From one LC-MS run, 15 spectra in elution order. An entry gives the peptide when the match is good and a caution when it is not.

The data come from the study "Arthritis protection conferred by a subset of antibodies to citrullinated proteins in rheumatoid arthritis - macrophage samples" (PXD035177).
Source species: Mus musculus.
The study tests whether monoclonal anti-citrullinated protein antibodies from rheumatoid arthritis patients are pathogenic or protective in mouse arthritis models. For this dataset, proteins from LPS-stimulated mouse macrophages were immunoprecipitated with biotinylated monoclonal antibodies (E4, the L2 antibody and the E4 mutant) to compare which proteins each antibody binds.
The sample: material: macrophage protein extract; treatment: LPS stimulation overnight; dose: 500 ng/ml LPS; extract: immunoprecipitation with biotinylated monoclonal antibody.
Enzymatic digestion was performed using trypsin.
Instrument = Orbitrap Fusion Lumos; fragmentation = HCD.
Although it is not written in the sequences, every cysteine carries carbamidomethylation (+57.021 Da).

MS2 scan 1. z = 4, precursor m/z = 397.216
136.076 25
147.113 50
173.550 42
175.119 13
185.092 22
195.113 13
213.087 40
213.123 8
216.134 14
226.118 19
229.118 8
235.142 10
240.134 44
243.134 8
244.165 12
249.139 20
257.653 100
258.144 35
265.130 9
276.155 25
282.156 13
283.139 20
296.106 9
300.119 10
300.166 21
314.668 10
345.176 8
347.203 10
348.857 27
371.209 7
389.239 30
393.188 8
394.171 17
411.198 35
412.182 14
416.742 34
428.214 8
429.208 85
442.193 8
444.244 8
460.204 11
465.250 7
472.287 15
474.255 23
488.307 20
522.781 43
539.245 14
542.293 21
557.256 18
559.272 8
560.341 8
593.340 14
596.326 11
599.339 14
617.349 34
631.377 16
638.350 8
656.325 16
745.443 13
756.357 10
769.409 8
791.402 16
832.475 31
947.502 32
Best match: GNKELPDSKEVLEK
Chance of being right: 0.99
Chemical formula: C68H116N18O25
Theoretical neutral mass: 1584.8359 Da
Observed mass: 1584.835 Da
Peak annotations: {"b(4)": 429.21, "y(1)": 147.11, "y(9)(2+)": 522.78, "int. PD": 213.09, "b(4)-H2O": 411.20, "y(2)-H2O": 258.14, "y(5)": 617.35, "y(7)(2+)": 416.74, "y(8)": 947.50, "y(7)": 832.48, "y(3)": 389.24, "y(9)(3+)": 348.86, "y(2)": 276.16, "y(8)(2+)": 474.26, "int. PD-CO": 185.09, "b(3)": 300.17, "b(5)": 542.29, "y(4)": 488.31, "b(3)-NH3": 283.14, "int. PDSKE": 557.26, "int. PDSKEV": 656.33, "int. SK": 216.13, "y(5)-H2O": 599.34, "b(4)-NH3": 412.18, "y(6)": 745.44, "b(3)-H2O": 282.16, "int. DSKE": 460.20, "int. PDS": 300.12, "int. EL": 243.13, "int. PDSK": 428.21, "int. SKE": 345.18, "int. SKEV": 444.24, "int. EV": 229.12, "y(8)-H2O(2+)": 465.25}

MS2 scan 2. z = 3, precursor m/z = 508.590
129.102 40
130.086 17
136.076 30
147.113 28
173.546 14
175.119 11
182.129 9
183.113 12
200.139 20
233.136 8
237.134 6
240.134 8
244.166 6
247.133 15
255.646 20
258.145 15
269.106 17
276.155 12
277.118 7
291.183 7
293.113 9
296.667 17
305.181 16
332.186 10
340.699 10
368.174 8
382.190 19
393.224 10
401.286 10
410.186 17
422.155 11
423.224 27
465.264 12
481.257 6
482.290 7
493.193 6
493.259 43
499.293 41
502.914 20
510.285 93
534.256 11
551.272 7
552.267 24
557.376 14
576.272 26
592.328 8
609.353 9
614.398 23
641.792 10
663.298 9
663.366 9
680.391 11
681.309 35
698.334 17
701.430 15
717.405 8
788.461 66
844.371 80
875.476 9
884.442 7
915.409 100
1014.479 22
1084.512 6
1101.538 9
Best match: KLMHVAYEEFEK
Chance of being right: 0.99
Chemical formula: C70H106N16O20S
Theoretical neutral mass: 1522.7490 Da
Observed mass: 1522.748 Da
Peak annotations: {"y(7)": 915.41, "b(4)": 510.29, "y(6)": 844.37, "b(4)-NH3": 493.26, "y(1)-H2O": 129.10, "y(5)": 681.31, "Imm-Y": 136.08, "y(1)": 147.11, "y(3)": 423.22, "y(9)(2+)": 576.27, "y(4)": 552.27, "y(8)": 1014.48, "b(4)(2+)": 255.65, "parent-NH3(3+)": 502.91, "int. LMH": 382.19, "int. MH": 269.11, "b(5)-NH3(2+)": 296.67, "y(1)-NH3": 130.09, "y(11)(2+)": 698.33, "b(5)(2+)": 305.18, "y(2)-H2O": 258.15, "b(4)-NH3(2+)": 247.13, "y(2)": 276.16, "b(6)": 680.39, "y(4)-H2O": 534.26, "int. YEE": 422.16, "b(6)-NH3(2+)": 332.19, "y(10)(2+)": 641.79, "b(6)(2+)": 340.70, "y(5)-H2O": 663.30, "int. YE": 293.11, "b(9)": 1101.54, "b(6)-NH3": 663.37, "b(5)": 609.35, "int. MHV": 368.17, "b(5)-NH3": 592.33, "a(4)": 482.29, "int. EF": 277.12, "b(9)(2+)": 551.27, "int. LMHV": 481.26, "int. HV": 237.13, "int. AYEE": 493.19, "b(9)-NH3": 1084.51}

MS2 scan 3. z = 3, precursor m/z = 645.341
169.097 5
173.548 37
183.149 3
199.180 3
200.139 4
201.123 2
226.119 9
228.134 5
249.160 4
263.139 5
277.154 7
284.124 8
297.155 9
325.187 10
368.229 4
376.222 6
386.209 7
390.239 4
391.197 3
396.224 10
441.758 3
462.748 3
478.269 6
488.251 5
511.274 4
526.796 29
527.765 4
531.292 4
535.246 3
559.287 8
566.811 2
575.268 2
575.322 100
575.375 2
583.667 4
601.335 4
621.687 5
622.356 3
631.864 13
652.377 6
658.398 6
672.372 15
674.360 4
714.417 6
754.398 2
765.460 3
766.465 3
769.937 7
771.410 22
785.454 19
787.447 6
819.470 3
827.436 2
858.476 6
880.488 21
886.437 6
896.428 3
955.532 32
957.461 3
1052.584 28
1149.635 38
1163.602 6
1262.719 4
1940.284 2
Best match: GDRPIILDPADPTNNLGR
Chance of being right: 0.90
Chemical formula: C82H136N26O28
Theoretical neutral mass: 1933.0017 Da
Observed mass: 1933.001 Da
Peak annotations: {"y(7)": 771.41, "b(8)": 880.49, "y(7)(2+)": 386.21, "b(11)": 1163.60, "y(8)": 886.44, "b(6)": 652.38, "y(6)": 674.36, "y(10)(2+)": 527.77, "b(7)": 765.46}

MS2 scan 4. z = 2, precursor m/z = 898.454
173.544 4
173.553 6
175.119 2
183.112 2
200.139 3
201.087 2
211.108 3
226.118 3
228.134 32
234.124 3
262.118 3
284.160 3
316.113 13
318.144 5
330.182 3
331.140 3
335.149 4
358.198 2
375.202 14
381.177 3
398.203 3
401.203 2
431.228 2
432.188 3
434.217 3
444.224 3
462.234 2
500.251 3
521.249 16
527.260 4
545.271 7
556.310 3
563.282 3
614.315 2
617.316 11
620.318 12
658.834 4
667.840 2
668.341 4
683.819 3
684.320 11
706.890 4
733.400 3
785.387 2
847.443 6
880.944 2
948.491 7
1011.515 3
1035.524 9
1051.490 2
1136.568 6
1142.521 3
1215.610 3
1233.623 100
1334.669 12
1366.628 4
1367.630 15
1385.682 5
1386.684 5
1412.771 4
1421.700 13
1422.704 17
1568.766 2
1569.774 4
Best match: NLSTFAVDGKDCKVNK
Chance of being right: 0.60
Alternative assignments: NLSFTAVDGKDCKVNK (0.30)
The peaks leave doubt about the order of one residue pair.
Observed mass: 1794.893 Da
Peak annotations for the first candidate: {"y(11)": 1233.62, "b(2)": 228.13, "y(11)(2+)": 617.32, "b(5)-H2O": 545.27, "y(8)": 948.49, "y(11)-H2O": 1215.61, "b(5)": 563.28, "b(2)-NH3": 211.11, "b(4)-H2O": 398.20, "a(2)": 200.14, "y(14)": 1568.77}

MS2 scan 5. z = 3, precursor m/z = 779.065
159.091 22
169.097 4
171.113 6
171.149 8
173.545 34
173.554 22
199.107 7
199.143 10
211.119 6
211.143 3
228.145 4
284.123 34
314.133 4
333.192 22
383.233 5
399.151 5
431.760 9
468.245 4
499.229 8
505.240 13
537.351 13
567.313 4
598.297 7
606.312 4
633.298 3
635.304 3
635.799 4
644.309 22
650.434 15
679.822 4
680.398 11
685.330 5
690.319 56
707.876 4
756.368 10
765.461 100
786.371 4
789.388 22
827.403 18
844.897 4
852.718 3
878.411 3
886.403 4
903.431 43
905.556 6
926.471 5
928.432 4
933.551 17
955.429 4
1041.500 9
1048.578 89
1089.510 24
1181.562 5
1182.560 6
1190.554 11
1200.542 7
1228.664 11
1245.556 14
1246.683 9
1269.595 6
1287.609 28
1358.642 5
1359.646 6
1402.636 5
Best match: ARPLVLDPADPTWNVGQGDWK
Chance of being right: 0.99
Chemical formula: C106H159N29O31
Theoretical neutral mass: 2334.1757 Da
Observed mass: 2334.173 Da
Peak annotations: {"b(7)": 765.46, "b(10)": 1048.58, "y(6)": 690.32, "y(8)": 903.43, "int. DPA": 284.12, "y(11)": 1287.61, "y(9)": 1089.51, "y(11)(2+)": 644.31, "Imm-W": 159.09, "y(7)": 789.39, "y(2)": 333.19, "b(9)": 933.55, "b(6)": 650.43, "y(4)": 505.24, "b(5)": 537.35, "b(12)-H2O": 1228.66, "y(10)": 1190.55, "b(8)(2+)": 431.76, "b(12)": 1246.68, "int. PTWN": 499.23, "int. PTWNV": 598.30, "int. PT": 199.11, "y(11)-H2O": 1269.60, "b(2)-NH3": 211.12, "a(9)": 905.56, "int. PT-CO": 171.11, "y(12)": 1402.64, "int. DPAD": 399.15, "b(7)(2+)": 383.23, "int. PA": 169.10, "b(13)-H2O(2+)": 707.88, "b(2)": 228.15, "y(11)-NH3(2+)": 635.80, "int. DPT": 314.13, "y(8)-NH3": 886.40, "y(11)-H2O(2+)": 635.30, "y(5)": 633.30, "int. PL": 211.14}

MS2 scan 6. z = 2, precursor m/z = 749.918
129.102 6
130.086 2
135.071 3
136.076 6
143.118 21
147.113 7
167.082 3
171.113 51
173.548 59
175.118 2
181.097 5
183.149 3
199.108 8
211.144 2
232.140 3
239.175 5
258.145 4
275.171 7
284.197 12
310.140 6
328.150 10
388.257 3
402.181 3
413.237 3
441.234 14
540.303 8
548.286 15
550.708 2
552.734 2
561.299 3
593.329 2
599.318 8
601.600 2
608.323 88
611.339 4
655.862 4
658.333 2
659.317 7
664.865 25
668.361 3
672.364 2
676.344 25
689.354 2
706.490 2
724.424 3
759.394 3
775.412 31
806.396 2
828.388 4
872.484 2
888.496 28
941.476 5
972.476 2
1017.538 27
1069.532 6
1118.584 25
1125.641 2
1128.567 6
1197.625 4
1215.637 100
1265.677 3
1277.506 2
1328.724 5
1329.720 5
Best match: AVLPTELVQCLQK
Chance of being right: 0.99
Chemical formula: C66H115N17O20S
Theoretical neutral mass: 1497.8225 Da
Observed mass: 1497.821 Da
Peak annotations: {"y(10)": 1215.64, "y(10)(2+)": 608.32, "b(2)": 171.11, "y(6)": 775.41, "y(7)": 888.50, "y(8)": 1017.54, "y(5)": 676.34, "y(11)(2+)": 664.87, "y(9)": 1118.58, "a(2)": 143.12, "y(4)": 548.29, "int. LPTE": 441.23, "b(3)": 284.20, "int. PTE": 328.15, "y(10)-H2O(2+)": 599.32, "int. PT": 199.11, "int. PTELV": 540.30, "y(2)": 275.17, "y(5)-NH3": 659.32, "y(1)": 147.11, "y(1)-H2O": 129.10, "int. PTE-H2O": 310.14, "y(11) iso1": 1329.72, "y(11)": 1328.72, "int. PT-H2O": 181.10, "b(6)": 611.34, "y(10)-H2O": 1197.63, "y(11)-H2O(2+)": 655.86, "y(2)-NH3": 258.15, "int. PTELVQ": 668.36, "int. QCL": 402.18, "int. LP-CO": 183.15, "y(3)": 388.26, "b(7)": 724.42, "y(1)-NH3": 130.09, "b(6)-H2O": 593.33, "int. LP": 211.14}

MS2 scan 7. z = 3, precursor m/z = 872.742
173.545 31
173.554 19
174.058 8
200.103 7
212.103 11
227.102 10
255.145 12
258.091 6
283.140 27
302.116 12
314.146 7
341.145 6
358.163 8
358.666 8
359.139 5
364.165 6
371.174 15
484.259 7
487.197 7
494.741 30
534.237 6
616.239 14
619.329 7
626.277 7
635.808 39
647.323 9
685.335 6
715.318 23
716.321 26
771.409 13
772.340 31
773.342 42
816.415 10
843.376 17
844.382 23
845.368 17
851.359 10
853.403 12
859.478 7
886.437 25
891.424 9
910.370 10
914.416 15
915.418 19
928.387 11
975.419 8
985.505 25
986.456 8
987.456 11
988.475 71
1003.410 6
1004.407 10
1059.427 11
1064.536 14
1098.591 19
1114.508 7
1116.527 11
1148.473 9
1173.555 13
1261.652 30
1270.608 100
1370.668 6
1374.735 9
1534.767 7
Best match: (+42.01)-MQGQEQTTMAVVPGGAPPSENSVMK
Chance of being right: 0.99
Chemical formula: C108H178N30O39S3
Theoretical neutral mass: 2615.2030 Da
Observed mass: 2615.204 Da
Peak annotations: {"y(13)": 1270.61, "y(9)": 988.48, "y(13)(2+)": 635.81, "y(9)(2+)": 494.74, "int. PGGA": 283.14, "y(18)(2+)": 886.44, "b(5)": 616.24, "y(12)": 1173.56, "b(2)": 302.12, "b(9)-H2O": 1059.43, "y(11)": 1116.53, "b(8)-H2O": 928.39, "int. PGG": 212.10, "y(8)": 891.42, "b(10)": 1148.47, "b(1)": 174.06, "int. QGQ": 314.15, "b(4)": 487.20, "b(3)": 359.14}
Likely co-fragmented peptide: FSFCFSPEPEAEAQAAAGPGPCER/3 at m/z 871.38, with y(6) 715.32, y(7) 772.34, y(8) 843.38, y(9) 914.42

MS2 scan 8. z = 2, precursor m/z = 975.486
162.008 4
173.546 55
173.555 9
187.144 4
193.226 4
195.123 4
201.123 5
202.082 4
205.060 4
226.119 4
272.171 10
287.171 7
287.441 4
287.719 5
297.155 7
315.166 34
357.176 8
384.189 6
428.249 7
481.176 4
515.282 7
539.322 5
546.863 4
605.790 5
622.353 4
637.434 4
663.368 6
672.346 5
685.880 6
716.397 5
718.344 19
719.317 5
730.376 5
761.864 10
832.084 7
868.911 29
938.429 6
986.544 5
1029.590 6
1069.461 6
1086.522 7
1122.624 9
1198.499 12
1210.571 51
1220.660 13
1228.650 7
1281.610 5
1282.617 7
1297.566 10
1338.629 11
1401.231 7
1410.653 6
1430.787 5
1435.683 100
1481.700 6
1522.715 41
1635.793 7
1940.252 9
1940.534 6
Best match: NSLLSPGAPTSEFFTEPR
Chance of being right: 0.90
Chemical formula: C87H132N22O29
Theoretical neutral mass: 1948.9531 Da
Observed mass: 1948.957 Da
Peak annotations: {"y(13)": 1435.68, "y(10)": 1210.57, "y(14)": 1522.72, "b(3)": 315.17, "y(13)(2+)": 718.34, "y(12)": 1338.63, "y(2)": 272.17, "y(14)(2+)": 761.86, "int. APTS": 357.18, "a(3)": 287.17, "b(3)-H2O": 297.16, "b(5)": 515.28, "b(4)": 428.25, "y(15)": 1635.79, "y(11) iso1": 1282.62, "y(3)-NH3": 384.19, "y(10)(2+)": 605.79, "int. SL": 201.12, "y(11)": 1281.61, "b(2)": 202.08, "int. PGA": 226.12}

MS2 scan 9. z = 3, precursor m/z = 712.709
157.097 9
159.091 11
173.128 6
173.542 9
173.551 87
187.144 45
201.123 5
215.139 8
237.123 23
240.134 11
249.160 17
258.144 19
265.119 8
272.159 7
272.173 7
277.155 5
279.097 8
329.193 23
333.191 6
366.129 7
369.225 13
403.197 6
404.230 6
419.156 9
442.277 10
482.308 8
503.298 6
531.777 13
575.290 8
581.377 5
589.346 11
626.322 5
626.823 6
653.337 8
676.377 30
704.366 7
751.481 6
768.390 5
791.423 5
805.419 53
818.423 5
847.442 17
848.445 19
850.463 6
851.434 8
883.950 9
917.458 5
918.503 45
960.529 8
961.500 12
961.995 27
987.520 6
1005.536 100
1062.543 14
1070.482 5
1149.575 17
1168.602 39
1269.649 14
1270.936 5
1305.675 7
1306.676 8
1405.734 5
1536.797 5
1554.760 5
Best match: TIGVMVMVHGDNMGLVLPPR
Chance of being right: 0.99
Chemical formula: C93H158N26O25S3
Theoretical neutral mass: 2135.1054 Da
Observed mass: 2135.105 Da
Peak annotations: {"a(2)": 187.14, "y(11)": 1168.60, "y(18)(2+) iso1": 962.00, "y(3)": 369.23, "y(18)(2+)": 961.50, "y(12) iso1": 1306.68, "b(2)": 215.14, "y(4)": 482.31, "y(12)(2+)": 653.34, "y(2)": 272.17, "y(12)": 1305.68, "b(3)": 272.16, "y(7)": 751.48, "y(5)": 581.38, "y(14)(2+)": 768.39}
Likely co-fragmented peptide: GVTYSLESFLGPR/2 at m/z 713.37, with b(2) 157.10, b(3) 258.14, y(3) 329.19, y(4) 442.28, y(5) 589.35, y(6) 676.38, y(7) 805.42, y(8) 918.50, y(9) 1005.54, y(11) 1269.65

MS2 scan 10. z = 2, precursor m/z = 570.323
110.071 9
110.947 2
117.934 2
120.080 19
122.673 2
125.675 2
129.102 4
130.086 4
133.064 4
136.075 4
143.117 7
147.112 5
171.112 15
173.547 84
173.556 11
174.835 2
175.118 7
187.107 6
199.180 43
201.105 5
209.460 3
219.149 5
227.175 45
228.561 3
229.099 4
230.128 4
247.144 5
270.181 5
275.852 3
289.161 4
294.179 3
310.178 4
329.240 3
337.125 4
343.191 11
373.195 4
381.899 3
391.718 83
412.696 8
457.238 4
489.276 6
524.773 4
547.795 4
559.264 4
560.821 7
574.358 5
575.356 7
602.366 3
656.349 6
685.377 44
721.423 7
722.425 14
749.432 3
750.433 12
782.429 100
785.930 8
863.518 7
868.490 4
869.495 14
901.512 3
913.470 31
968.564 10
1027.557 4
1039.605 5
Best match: LLMPPLWNR
Chance of being right: 0.98
Chemical formula: C54H86N14O11S
Theoretical neutral mass: 1138.6321 Da
Observed mass: 1138.631 Da
Peak annotations: {"y(6)": 782.43, "y(6)(2+)": 391.72, "b(2)": 227.18, "y(5)": 685.38, "a(2)": 199.18, "y(7)": 913.47, "y(5)(2+)": 343.19, "y(1)": 175.12, "int. MP-CO": 201.11, "y(7)(2+)": 457.24, "int. MP": 229.10, "y(2)": 289.16}
Likely co-fragmented peptide: VAVFFGGLSIK/2 at m/z 569.34, with y(1) 147.11, b(2) 171.11, b(3) 270.18, y(6) 574.36, y(7) 721.42, y(8) 868.49

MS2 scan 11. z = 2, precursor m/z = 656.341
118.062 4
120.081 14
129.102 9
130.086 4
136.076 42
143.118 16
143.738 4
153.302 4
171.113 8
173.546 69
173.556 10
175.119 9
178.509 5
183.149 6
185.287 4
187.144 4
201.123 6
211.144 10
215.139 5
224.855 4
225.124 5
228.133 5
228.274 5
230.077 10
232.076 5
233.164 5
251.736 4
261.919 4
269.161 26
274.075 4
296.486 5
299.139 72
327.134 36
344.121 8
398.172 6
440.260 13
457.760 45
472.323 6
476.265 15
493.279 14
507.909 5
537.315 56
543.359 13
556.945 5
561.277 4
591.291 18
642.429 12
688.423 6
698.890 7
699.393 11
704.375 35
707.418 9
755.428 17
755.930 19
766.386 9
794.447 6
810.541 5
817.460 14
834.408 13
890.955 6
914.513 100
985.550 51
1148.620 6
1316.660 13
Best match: YYAPLLDAMVR
Chance of being right: 0.99
Chemical formula: C61H94N14O16S
Theoretical neutral mass: 1310.6693 Da
Observed mass: 1310.667 Da
Peak annotations: {"y(8)": 914.51, "a(2)": 299.14, "y(9)": 985.55, "y(8)(2+)": 457.76, "Imm-Y": 136.08, "b(2)": 327.13, "y(6)": 704.38, "y(5)": 591.29, "y(4)": 476.27, "y(7)": 817.46, "y(9)(2+)": 493.28, "int. PL": 211.14, "y(1)": 175.12, "b(3)": 398.17, "y(10)": 1148.62, "int. PL-CO": 183.15}

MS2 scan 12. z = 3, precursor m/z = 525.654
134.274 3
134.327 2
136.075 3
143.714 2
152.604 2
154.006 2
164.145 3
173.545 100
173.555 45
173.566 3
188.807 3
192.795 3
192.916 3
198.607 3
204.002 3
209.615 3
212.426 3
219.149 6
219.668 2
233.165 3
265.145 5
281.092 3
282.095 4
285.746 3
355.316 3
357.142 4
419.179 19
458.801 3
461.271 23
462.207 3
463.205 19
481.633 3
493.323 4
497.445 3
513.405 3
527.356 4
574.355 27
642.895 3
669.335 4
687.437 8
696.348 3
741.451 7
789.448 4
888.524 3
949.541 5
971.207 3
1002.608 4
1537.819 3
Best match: VKSVLVDFLIGSGLK
Chance of being right: 0.90
Chemical formula: C74H127N17O20
Theoretical neutral mass: 1573.9443 Da
Observed mass: 1573.940 Da
Peak annotations: {"y(6)": 574.36, "y(5)": 461.27, "y(7)": 687.44, "b(7)": 741.45, "y(9)": 949.54, "b(5)": 527.36, "b(8)": 888.52}

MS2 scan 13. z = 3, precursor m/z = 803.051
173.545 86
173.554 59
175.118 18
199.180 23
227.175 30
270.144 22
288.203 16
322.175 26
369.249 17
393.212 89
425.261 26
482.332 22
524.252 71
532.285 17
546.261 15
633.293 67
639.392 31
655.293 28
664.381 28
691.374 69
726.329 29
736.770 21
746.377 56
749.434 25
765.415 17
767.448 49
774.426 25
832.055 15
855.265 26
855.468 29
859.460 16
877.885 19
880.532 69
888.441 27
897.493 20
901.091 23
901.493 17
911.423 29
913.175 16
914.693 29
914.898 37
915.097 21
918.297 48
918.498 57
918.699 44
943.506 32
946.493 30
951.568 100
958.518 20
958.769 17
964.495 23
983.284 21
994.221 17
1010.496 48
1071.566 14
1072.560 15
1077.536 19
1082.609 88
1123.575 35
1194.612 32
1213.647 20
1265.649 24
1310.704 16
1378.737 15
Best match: ALYYWNNEYIMSLISDNAAR
Chance of being right: 0.90
Chemical formula: C109H159N27O33S
Theoretical neutral mass: 2406.1314 Da
Observed mass: 2406.131 Da
Peak annotations: {"y(6)": 633.29, "y(7)": 746.38, "y(9)": 946.49, "y(10)": 1077.54, "y(1)": 175.12, "y(8)": 859.46, "y(5)": 546.26}

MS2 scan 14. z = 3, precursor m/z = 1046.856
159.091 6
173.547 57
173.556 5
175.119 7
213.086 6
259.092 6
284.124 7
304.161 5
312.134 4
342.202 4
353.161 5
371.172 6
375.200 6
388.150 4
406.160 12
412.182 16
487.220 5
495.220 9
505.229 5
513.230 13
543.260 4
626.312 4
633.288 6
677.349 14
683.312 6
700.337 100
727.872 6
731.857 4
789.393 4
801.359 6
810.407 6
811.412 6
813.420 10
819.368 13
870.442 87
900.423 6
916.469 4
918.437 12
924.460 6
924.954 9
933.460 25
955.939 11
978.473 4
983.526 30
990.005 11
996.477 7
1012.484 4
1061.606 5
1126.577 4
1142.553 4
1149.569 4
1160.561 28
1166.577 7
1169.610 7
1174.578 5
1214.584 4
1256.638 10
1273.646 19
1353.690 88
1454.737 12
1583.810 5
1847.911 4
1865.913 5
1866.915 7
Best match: EEFVQWVELLPDAQTPSWLGLPNNAER
Chance of being right: 0.99
Chemical formula: C143H212N36O44
Theoretical neutral mass: 3137.5458 Da
Observed mass: 3137.546 Da
Peak annotations: {"y(6)": 700.34, "y(12)": 1353.69, "y(8)": 870.44, "y(9)": 983.53, "b(9)": 1160.56, "y(17)(2+)": 933.46, "b(10)": 1273.65, "int. PDAQ": 412.18, "y(12)(2+)": 677.35, "int. PDAQT": 513.23, "b(6)": 819.37, "y(13)": 1454.74, "b(3)": 406.16, "b(7)": 918.44, "y(18)(2+)": 990.01, "y(11)": 1256.64, "y(7)": 813.42, "y(17)-NH3(2+)": 924.95, "y(10)": 1169.61, "y(1)": 175.12, "int. PDA": 284.12, "y(17) iso1": 1866.92, "Imm-W": 159.09, "int. PD": 213.09, "b(2)": 259.09, "b(5)": 633.29, "int. PSW": 371.17, "y(13)(2+)": 727.87, "y(3)": 375.20, "b(6)-H2O": 801.36, "y(17)-H2O(2+)": 924.46, "y(6)-NH3": 683.31, "b(7)-H2O": 900.42, "int. PSW-H2O": 353.16, "y(17)": 1865.91, "b(4)": 505.23, "b(4)-H2O": 487.22, "y(2)": 304.16, "b(3)-H2O": 388.15, "y(17)-H2O": 1847.91, "b(9)-H2O": 1142.55, "int. VEL": 342.20, "int. QWVE": 543.26}

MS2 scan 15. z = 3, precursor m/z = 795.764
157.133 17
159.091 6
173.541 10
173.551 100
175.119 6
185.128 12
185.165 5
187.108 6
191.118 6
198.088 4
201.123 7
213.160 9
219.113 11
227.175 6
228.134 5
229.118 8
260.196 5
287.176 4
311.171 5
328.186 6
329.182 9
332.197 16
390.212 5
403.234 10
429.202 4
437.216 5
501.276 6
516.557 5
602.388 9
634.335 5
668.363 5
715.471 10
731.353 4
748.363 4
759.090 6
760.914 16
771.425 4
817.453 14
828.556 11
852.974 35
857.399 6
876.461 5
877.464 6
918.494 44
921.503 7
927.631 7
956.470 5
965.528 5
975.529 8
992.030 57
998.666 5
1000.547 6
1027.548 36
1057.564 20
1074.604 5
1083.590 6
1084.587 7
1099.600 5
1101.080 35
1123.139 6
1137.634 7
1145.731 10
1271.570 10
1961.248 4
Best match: ALFAFMALSFIRDEVTWLVR
Chance of being right: 0.90
Chemical formula: C114H173N27O27S
Theoretical neutral mass: 2384.2715 Da
Observed mass: 2384.270 Da
Peak annotations: {"y(16)(2+)": 992.03, "y(15)(2+)": 918.49, "y(17)(2+)": 1027.55, "y(18)(2+)": 1101.08, "y(14)(2+)": 852.97, "a(2)": 157.13, "y(12)(2+)": 760.91, "b(3)": 332.20, "y(13)(2+)": 817.45, "b(2)": 185.13, "int. FA": 219.11, "b(4)": 403.23, "int. LV": 213.16, "int. EV": 229.12, "int. LS": 201.12, "int. FA-CO": 191.12, "y(1)": 175.12, "Imm-W": 159.09, "int. LV-CO": 185.17, "y(4)(2+)": 287.18}